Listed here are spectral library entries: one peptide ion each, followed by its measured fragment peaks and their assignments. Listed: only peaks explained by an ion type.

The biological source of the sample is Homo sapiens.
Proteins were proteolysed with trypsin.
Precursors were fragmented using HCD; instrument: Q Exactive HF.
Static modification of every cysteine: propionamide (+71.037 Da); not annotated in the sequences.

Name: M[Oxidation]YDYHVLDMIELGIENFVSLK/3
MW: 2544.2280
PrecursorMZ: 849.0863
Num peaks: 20
215.140 12 y4-NH3++
243.135 15 int IE
347.229 32 y3
527.220 21 b8++
592.742 11 b9++
707.409 23 y6
713.808 13 b11++
726.249 14 b5
825.323 15 b6
836.460 47 y7
938.411 20 b7
949.533 27 y8
1006.557 100 y9
1053.436 52 b8
1119.649 17 y10
1184.469 72 b9
1248.680 18 y11
1297.564 24 b10
1362.609 11 b11-CH4SO
1426.621 26 b11
Certainty: 99%

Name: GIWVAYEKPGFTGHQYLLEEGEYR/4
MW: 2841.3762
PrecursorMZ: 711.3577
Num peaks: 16
338.182 30 y2
357.193 30 b3
524.248 33 y4
653.287 53 y5
782.330 94 y6
796.379 36 y20+++
829.400 17 y21+++
895.412 52 y7
939.933 21 y16-NH3++
948.454 100 y16++
1008.493 56 y8
1012.486 15 y17++
1012.992 23 y17++ M+1
1171.566 42 y9
1234.586 34 y21-H2O++
1299.602 31 y10
Certainty: 99%